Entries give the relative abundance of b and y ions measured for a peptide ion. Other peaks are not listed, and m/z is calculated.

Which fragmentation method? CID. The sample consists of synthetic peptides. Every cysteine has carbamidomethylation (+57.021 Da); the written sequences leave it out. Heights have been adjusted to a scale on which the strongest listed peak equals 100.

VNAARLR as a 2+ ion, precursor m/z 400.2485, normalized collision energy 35
175.12	100	y1
214.12	63	b2
256.65	12	b5^2+
258.17	13	y4^2+
285.16	30	b3
288.20	34	y2
293.69	56	y5^2+
313.19	2	b6^2+
350.71	81	y6^2+
356.19	62	b4
444.30	12	y3
512.29	52	b5
515.34	26	y4
586.38	37	y5
625.38	77	b6
700.42	13	y6

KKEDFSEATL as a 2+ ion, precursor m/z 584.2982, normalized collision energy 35
233.15	21	y2
257.20	2	b2
304.19	3	y3
368.19	3	b6^2+
386.24	3	b3
433.23	5	y4
468.23	11	b8^2+
501.27	38	b4
518.75	100	b9^2+
520.26	6	y5
648.34	15	b5
667.33	10	y6
735.37	10	b6
782.36	1	y7
864.41	25	b7
911.40	2	y8
935.45	54	b8
1036.49	9	b9
1039.49	6	y9

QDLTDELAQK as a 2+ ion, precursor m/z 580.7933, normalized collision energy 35
244.09	20	b2
275.17	20	y2
346.21	50	y3
357.18	20	b3
459.29	60	y4
573.25	20	b5
588.34	50	y5
703.36	100	y6
804.41	90	y7
917.49	40	y8

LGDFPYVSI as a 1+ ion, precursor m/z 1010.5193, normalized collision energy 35
530.26	9	b5
578.32	51	y5
693.32	11	b6
725.39	9	y6
792.39	100	b7
879.42	31	b8
897.44	2	y8

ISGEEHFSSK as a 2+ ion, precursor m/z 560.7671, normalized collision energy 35
201.12	6	b2
234.14	3	y2
303.16	1	y5^2+
321.18	13	y3
367.68	2	y6^2+
387.19	4	b4
400.68	89	b7^2+
432.20	2	y7^2+
460.71	73	y8^2+
468.25	20	y4
487.71	3	b9^2+
504.23	100	y9^2+
516.23	4	b5
605.30	16	y5
653.29	10	b6
734.35	17	y6
800.36	26	b7
863.39	5	y7
887.39	5	b8
920.41	33	y8
974.42	5	b9
1007.44	9	y9

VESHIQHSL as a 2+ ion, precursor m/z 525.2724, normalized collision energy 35
219.13	12	y2
229.12	12	b2
316.15	5	b3
356.19	15	y3
367.70	8	y6^2+
411.22	75	y7^2+
416.21	27	b7^2+
453.21	10	b4
459.73	100	b8^2+
475.74	12	y8^2+
484.25	12	y4
566.29	18	b5
597.34	12	y5
694.35	20	b6
734.39	8	y6
821.43	35	y7
831.41	20	b7

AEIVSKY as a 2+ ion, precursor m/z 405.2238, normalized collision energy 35
182.08	29	y1
201.09	54	b2
305.18	12	y5^2+
310.18	3	y2
314.17	35	b3
369.71	2	y6^2+
397.21	31	y3
413.24	10	b4
496.28	57	y4
500.27	7	b5
609.36	100	y5
628.37	41	b6

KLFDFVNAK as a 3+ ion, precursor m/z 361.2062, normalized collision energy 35
147.11	7	y1
166.60	3	y3^2+
195.13	1	b3^2+
216.13	12	y4^2+
218.15	3	y2
242.19	7	b2
252.64	6	b4^2+
289.67	23	y5^2+
326.18	24	b5^2+
332.19	100	y3
347.18	15	y6^2+
375.71	74	b6^2+
389.25	6	b3
420.72	4	y7^2+
431.26	86	y4
432.73	24	b7^2+
468.25	4	b8^2+
477.26	5	y8^2+
504.28	63	b4
578.33	8	y5
651.35	52	b5
750.42	2	b6

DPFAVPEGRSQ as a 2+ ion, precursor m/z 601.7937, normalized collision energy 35
360.16	5	b3
386.70	1	y7^2+
431.19	19	b4
447.23	2	y4
495.75	2	y9^2+
530.26	68	b5
544.28	1	y10^2+
673.33	100	y6
772.39	16	y7
843.43	5	y8
969.48	1	b9